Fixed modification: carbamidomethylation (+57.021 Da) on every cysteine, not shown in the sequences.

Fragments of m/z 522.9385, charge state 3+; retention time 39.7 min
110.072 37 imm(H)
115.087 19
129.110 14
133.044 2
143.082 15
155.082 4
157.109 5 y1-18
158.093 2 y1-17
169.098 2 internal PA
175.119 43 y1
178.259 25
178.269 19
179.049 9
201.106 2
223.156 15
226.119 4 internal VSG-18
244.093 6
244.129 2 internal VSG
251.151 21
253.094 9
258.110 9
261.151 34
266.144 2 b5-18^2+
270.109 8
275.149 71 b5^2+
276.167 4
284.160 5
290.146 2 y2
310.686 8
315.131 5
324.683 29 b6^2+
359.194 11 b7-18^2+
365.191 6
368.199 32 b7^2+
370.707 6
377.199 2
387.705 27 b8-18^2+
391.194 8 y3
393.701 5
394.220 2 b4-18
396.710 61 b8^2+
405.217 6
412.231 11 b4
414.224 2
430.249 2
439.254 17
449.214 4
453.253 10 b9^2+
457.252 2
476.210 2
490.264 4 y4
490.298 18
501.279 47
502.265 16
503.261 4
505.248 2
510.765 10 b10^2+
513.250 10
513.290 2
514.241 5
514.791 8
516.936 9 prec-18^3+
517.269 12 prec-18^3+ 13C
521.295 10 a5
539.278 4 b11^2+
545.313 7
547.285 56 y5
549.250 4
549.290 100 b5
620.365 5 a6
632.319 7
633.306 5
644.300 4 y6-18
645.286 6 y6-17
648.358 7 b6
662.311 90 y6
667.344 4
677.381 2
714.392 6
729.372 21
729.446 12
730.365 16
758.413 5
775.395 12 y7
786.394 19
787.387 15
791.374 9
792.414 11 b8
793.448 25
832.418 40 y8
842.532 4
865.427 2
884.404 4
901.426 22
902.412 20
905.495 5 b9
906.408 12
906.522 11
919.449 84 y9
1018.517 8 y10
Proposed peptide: RPASHVSGLN(+0.98)GVTDR (high, 99%)
Chemical formula: C64H107N23O23; Error: +1.7 ppm; Intensity explained: 57%; Protein's organism: Rhizobium etli; Measured neutral mass: 1565.794 Da

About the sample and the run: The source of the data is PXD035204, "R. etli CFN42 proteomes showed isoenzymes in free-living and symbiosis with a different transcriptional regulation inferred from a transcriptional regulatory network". This sample is of Rhizobium etli CFN 42 origin. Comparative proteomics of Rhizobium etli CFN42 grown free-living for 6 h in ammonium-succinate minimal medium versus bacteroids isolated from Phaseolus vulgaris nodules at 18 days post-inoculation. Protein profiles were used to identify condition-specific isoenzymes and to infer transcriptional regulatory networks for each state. Cells lysed in urea/CHAPS, reduced, alkylated with IAA, ethanol-precipitated, lysines chemically acetylated, trypsin-digested, SDC removed; nano-LC-MS/MS on Orbitrap, MaxQuant label-free identification. Recorded for this sample: strain: CFN42; material: free-living cells; setting: free-living culture; time: 6 h growth; medium: minimal medium with ammonium chloride and succinate. Peptides were generated by digestion with trypsin. Recorded with HCD fragmentation (instrument: LTQ).